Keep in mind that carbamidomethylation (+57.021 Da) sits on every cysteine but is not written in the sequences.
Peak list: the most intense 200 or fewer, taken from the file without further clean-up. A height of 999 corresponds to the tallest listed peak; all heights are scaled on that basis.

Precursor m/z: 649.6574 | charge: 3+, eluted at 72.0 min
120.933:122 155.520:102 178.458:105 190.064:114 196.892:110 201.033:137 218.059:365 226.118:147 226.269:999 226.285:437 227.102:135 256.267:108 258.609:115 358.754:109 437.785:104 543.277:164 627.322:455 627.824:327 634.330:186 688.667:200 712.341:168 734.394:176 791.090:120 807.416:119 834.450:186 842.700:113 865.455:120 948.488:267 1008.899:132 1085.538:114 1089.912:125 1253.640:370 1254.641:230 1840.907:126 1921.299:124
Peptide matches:
- GCVYTLPAHNSLLSCVR (probable, 90%)
Modifications: only the fixed ones
Molecular formula: C83H135N25O25S2
Explained intensity: 45%
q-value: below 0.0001
Organism: Chlamydomonas reinhardtii
Measured neutral mass: 1945.950 Da
Order not shown by the fragments: G1-C2, V3-Y4, T5-L6, P7-A8, S11-L12, L13-R17
Assigned peaks: {"190.06": "a2", "218.06": "b2", "543.28": "y9^2", "627.32": "y11^2", "627.82": "y11^2 iso1", "634.33": "y5", "734.39": "y13^2", "807.42": "y14-17^2", "834.45": "y7", "865.46": "y15^2", "948.49": "y8", "1085.54": "y9", "1253.64": "y11", "1254.64": "y11 iso1"}

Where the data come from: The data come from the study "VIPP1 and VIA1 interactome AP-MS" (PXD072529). The study's record names Synechocystis sp. PCC 6803 and Chlamydomonas reinhardtii. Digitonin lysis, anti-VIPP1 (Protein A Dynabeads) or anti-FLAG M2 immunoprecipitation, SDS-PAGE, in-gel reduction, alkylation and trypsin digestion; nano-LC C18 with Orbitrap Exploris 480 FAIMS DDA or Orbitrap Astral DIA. Recorded for this sample: extract: co-immunoprecipitation eluate, in-gel trypsin digest. Digestion enzyme: trypsin. The experiment used HCD for fragmentation.